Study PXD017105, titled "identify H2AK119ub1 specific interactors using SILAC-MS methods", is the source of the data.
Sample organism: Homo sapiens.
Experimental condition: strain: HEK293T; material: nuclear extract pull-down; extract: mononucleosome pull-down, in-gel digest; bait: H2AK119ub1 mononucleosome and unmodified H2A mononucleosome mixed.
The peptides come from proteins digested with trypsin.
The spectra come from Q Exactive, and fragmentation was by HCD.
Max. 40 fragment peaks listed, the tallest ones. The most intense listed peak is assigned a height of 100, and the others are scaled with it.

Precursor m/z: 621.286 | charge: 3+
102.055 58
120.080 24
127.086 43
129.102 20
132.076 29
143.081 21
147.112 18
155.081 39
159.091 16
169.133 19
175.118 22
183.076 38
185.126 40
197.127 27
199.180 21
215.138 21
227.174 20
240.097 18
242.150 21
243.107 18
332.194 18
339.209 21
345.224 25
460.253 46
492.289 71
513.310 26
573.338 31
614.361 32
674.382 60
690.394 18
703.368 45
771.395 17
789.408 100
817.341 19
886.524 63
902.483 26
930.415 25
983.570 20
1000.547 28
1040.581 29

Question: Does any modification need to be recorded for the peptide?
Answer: Yes, modified as follows: a heavy SILAC label on R16.

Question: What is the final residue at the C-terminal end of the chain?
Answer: Arginine (R).

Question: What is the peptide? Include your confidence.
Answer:
#1 NQGDEEGTEIDTLQFR[Label:13C(6)15N(4)] | confident, 99%

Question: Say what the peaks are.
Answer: 102.055 -> E immonium, 120.080 -> F immonium, 185.126 -> y1, 243.107 -> b2, 332.194 -> y2, 460.253 -> y3, 573.338 -> y4, 674.382 -> y5, 771.395 -> y6-H2O, 789.408 -> y6